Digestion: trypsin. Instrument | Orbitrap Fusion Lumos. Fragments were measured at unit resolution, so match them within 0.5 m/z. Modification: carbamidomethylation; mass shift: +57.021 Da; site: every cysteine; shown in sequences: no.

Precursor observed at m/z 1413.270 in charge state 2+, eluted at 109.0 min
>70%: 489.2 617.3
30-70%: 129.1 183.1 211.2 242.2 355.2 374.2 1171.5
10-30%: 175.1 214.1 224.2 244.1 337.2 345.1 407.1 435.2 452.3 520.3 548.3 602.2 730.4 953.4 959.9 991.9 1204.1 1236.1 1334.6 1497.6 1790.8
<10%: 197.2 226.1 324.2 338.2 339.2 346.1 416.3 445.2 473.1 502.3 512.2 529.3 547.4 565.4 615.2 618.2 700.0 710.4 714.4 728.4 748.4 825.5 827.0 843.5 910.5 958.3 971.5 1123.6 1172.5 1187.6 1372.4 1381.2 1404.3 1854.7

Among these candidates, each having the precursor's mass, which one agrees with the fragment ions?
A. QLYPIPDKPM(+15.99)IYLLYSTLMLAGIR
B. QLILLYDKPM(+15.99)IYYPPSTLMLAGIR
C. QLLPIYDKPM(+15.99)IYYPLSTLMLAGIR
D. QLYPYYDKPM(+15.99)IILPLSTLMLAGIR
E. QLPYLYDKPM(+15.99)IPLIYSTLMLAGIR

Choice C (QLLPIYDKPM(+15.99)IYYPLSTLMLAGIR). In terms of matched b and y ions, the counts are 8 for A, 7 for B, 18 for C, 7 for D and 8 for E.

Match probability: 99%
Interpreted peaks:
| m/z | ion |
|---|---|
| 175.1 | y1 |
| 345.1 | y3 |
| 416.3 | y4 |
| 529.3 | y5 |
| 1171.5 | y11 |
| 1334.6 | y12 |
| 1497.6 | y13 |
| 991.9 | y17²⁺ |
| 1236.1 | y21²⁺ |
| 242.2 | b2 |
| 355.2 | b3 |
| 452.3 | b4 |
| 565.4 | b5 |
| 728.4 | b6 |
| 843.5 | b7 |
| 971.5 | b8 |
| 512.2 | y5-NH3 |
| 224.2 | b2-H2O |
| 337.2 | b3-H2O |
| 435.2 | b4-NH3 |
| 547.4 | b5-H2O |
| 548.3 | b5-NH3 |
| 710.4 | b6-H2O |
| 825.5 | b7-H2O |
| 953.4 | b8-H2O |
| 214.1 | a2 |
| 1404.3 | precursor-H2O²⁺ |
| 1172.5 | y11 13C |